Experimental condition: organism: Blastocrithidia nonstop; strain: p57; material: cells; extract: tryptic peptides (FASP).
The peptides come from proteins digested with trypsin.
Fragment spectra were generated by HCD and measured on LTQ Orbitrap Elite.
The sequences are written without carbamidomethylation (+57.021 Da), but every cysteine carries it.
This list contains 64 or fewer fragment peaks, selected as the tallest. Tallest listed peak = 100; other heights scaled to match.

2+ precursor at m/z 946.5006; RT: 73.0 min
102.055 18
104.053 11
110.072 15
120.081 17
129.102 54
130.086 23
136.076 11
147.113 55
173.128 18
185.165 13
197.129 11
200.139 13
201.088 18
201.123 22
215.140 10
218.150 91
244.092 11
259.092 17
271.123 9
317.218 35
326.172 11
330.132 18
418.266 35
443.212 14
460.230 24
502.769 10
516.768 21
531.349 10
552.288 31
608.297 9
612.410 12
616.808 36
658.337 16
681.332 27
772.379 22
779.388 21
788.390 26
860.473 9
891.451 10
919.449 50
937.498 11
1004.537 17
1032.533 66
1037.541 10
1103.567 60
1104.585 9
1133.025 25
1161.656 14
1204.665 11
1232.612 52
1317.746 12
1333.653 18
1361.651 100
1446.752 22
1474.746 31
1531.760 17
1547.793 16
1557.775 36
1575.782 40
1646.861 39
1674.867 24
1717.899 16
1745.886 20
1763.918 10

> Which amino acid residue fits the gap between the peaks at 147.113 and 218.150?
The two peaks differ by 71.037; this matches alanine (A), residue mass 71.037.

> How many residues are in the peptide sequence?
The peptide has 16 residues.

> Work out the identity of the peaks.
mz,ion
147.113,y1
218.150,y2
317.218,y3
418.266,y4
531.349,y5
860.473,y8
658.337,b5
772.379,b6
919.449,b7
1032.533,b8
516.768,b8++
1103.567,b9
552.288,b9++
1232.612,b10
616.808,b10++
1361.651,b11
681.332,b11++
1474.746,b12
1575.782,b13
788.390,b13++
1674.867,b14
1745.886,b15
129.102,y1-H2O
130.086,y1-NH3
200.139,y2-H2O
201.123,y2-NH3
271.123,b2-NH3
608.297,b10-NH3++
1557.775,b13-H2O
779.388,b13-H2O++
891.451,a7
1004.537,a8
1333.653,a11
1446.752,a12
1547.793,a13
1646.861,a14
1717.899,a15
937.498,prec-H2O++
197.129,int(LT-H2O)
201.088,int(AE)
215.140,int(LT)
259.092,int(EE)
330.132,int(AEE)
443.212,int(LAEE)
102.055,imm E
104.053,imm M
120.081,imm F

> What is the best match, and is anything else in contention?
MREQLNFLAEELTVAK - 99%